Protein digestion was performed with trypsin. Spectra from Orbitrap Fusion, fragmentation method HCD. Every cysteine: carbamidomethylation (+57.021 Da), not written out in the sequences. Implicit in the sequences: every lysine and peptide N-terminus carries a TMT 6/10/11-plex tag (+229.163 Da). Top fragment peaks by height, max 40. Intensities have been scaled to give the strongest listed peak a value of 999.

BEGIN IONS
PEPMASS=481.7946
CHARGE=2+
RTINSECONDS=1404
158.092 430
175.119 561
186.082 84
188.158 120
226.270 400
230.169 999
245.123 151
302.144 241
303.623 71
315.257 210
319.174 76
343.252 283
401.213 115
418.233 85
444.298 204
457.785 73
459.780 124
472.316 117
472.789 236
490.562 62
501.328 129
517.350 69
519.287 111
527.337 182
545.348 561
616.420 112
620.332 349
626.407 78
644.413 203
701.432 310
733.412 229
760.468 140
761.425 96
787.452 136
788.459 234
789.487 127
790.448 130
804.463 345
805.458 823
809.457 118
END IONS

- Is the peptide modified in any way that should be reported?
  None to report.

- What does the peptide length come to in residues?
  The peptide has 7 residues.

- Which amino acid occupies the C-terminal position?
  Arginine (R).

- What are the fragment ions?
  158.092 y(1)-NH3, 175.119 y(1), 230.169 intact tag, 245.123 y(2)-NH3, 302.144 y(3)-NH3, 315.257 a(1), 319.174 y(3), 343.252 b(1), 401.213 y(4)-NH3, 418.233 y(4), 444.298 b(2), 472.789 prec-H2O^2+, 517.350 a(3), 519.287 y(5), 527.337 b(3)-H2O, 545.348 b(3), 616.420 a(4), 620.332 y(6), 626.407 b(4)-H2O, 644.413 b(4), 701.432 b(5), 760.468 a(6), 788.459 b(6)

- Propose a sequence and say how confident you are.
  LTTVGSR
How sure: 99%

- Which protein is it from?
  Transcription elongation factor SPT5 (SUPT5H, O00267), residues 750 to 756.

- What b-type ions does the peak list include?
  b1, b2, b3, b4, b5 and b6.

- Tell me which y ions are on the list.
  y1, y3, y4, y5 and y6.

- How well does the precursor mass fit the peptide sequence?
  A theoretical m/z of 481.7952 puts the error at -1.3 ppm.